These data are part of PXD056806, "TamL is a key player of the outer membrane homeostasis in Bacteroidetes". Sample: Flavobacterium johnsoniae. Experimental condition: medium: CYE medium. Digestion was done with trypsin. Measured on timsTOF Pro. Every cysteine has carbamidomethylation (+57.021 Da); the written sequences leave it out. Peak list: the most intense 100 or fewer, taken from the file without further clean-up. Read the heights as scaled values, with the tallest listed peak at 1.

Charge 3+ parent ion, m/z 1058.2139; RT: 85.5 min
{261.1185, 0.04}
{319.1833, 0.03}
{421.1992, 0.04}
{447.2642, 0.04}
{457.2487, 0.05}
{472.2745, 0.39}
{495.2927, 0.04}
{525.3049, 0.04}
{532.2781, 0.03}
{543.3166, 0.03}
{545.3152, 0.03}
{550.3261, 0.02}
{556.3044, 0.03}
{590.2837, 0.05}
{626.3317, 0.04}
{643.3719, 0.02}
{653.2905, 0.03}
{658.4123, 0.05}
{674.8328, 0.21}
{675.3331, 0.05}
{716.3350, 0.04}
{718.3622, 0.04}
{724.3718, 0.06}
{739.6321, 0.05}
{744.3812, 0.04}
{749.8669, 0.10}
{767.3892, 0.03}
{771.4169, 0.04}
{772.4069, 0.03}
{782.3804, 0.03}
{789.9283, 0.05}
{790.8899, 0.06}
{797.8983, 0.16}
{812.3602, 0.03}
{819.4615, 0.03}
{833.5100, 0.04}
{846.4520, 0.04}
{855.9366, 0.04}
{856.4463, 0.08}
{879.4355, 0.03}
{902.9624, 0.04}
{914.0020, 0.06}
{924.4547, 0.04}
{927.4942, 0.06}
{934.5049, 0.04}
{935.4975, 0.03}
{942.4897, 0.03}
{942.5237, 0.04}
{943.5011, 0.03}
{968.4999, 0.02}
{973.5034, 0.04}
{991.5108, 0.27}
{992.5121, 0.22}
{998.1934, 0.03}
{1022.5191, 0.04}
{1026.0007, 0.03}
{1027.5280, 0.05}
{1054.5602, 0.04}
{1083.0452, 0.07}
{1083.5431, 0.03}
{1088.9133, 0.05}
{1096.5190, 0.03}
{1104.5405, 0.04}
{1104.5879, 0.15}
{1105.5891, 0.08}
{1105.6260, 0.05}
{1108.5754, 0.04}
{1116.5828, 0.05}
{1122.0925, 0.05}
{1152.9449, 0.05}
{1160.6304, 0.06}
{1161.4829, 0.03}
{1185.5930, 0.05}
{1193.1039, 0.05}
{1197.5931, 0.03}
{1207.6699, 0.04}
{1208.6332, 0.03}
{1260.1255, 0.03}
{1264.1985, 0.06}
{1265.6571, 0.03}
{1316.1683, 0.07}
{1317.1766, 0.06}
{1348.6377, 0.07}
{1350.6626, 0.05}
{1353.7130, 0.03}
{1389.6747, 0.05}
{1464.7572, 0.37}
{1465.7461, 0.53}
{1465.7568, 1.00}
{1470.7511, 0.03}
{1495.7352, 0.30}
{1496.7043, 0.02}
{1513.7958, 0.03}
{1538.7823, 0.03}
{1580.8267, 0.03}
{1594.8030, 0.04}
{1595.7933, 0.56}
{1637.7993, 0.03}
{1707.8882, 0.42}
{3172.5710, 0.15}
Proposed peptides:
- LGASALMQGLADGYFVLPYTIGDYLAPDIK (confidence 0.90)
Modified residues: none
Formula: C148H226N32O43S
Calculated monoisotopic mass: 3171.6202 Da
Intensity explained: 41%
Bonds covered: 13 of 29
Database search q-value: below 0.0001
Neutral mass: 3171.620 Da
Residues whose order the peaks leave open: L1-Q8, G9-L10, A11-G13, P18-T20, Y24-L25, P27-K30
Identified fragments:
mz,ion
472.2745,y4
543.3166,y5
819.4615,y7
934.5049,y8
991.5108,y9
1104.5879,y10
1465.7568,y13
789.9283,y14++
772.4069,b8
942.5237,b10
1185.5930,b13
1348.6377,b14
1495.7352,b15
1594.8030,b16
1707.8882,b17
525.3049,y5-H2O
973.5034,y9-H2O
724.3718,y13-H2O++
495.2927,b6-H2O
626.3317,b7-H2O
532.2781,int(PYTIG)
992.5121,y9 isotope
1105.5891,y10 isotope